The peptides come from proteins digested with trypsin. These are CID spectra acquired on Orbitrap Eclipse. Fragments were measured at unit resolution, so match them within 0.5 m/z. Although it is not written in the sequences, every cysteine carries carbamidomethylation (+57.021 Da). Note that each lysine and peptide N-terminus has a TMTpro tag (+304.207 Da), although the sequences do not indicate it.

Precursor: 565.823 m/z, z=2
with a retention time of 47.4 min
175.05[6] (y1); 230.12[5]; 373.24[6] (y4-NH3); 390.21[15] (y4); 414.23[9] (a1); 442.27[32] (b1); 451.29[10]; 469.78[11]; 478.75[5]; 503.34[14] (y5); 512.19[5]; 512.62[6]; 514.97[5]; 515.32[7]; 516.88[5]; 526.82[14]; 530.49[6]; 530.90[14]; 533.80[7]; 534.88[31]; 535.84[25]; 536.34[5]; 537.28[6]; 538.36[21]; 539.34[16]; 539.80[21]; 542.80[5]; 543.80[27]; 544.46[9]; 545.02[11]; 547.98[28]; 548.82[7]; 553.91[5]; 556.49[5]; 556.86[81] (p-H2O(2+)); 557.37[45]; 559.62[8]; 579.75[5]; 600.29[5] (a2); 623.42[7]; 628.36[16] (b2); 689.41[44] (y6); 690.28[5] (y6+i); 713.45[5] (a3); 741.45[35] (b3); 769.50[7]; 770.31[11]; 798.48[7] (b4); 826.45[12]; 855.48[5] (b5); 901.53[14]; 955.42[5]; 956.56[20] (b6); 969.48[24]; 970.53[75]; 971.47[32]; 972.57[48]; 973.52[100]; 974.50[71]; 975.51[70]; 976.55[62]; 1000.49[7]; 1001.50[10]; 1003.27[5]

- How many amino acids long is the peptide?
  The peptide has 7 residues.

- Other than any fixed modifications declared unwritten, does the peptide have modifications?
  No, nothing to report.

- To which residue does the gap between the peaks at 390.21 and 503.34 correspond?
  Measured gap 113.13 versus residue mass 113.08: a match to leucine or isoleucine (L/I).

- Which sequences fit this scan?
  HWIGGTR [0.99]

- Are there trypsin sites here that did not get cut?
  No.

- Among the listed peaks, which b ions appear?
  b1, b2, b3, b4, b5 and b6.